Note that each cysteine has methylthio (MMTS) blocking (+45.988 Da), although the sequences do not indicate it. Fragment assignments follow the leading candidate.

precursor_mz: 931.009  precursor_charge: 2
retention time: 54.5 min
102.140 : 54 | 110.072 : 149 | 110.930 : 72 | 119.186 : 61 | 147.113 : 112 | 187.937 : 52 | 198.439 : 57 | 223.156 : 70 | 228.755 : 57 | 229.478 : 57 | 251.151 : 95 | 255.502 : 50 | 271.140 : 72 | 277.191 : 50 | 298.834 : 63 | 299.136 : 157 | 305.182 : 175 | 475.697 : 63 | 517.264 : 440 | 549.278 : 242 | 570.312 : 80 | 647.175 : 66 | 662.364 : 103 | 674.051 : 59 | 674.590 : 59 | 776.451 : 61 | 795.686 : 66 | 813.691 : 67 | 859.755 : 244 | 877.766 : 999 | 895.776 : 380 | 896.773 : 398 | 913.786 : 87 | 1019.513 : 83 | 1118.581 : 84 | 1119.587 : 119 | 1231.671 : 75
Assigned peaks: 147.11: y1 +K | 305.18: y3 +SA | 517.26: y5 +PD | 299.14: b3 +[Formyl]-NGV | 549.28: b5 +IH | 662.36: b6 +L | 1019.51: b9 +IDE | 1118.58: b10 +V | 1231.67: b11 +L | 271.14: a3 | 110.07: H immonium
First choice: [Formyl]-NGVIHLIDEVLIPDSAK
ID confidence: 0.65

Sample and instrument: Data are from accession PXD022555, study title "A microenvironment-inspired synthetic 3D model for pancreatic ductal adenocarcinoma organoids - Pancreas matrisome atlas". The sample originates from Mus musculus. Sample details: strain: C57BL/6; material: pancreas; health: normal; extract: extracellular matrix proteins. The sample was digested using trypsin. Instrument | Q Exactive HF-X.